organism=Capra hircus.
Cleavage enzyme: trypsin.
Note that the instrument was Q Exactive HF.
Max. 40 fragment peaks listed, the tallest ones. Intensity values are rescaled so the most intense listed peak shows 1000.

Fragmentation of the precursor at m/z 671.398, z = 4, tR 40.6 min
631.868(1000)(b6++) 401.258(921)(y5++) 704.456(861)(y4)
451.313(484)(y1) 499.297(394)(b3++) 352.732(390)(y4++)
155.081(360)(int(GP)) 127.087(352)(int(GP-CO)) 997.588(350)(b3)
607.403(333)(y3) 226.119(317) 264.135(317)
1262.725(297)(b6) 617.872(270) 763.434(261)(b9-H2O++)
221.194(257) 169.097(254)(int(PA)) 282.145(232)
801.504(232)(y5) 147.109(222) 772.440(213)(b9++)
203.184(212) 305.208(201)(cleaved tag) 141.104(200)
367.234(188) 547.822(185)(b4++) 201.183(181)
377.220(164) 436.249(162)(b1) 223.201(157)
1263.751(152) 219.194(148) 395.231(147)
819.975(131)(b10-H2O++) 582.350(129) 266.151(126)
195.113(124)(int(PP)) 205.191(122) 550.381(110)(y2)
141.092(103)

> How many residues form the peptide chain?
It contains 18 residues.

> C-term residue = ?
Lysine [K].

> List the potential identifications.
(+304.21)-MEK(+304.21)PPAPPSLPAGPPGVK(+304.21) (confident)

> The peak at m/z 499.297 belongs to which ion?
It is b3++ at m/z 499.297: the first 3 residues (MEK), charge 2+.

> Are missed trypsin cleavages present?
There are none.

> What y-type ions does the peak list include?
y1, y2, y3, y4 and y5.

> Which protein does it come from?
Splicing factor 3A subunit 2 (A0A8C2SG35), residues 214 to 231 (other genes whose proteins hold it: 1).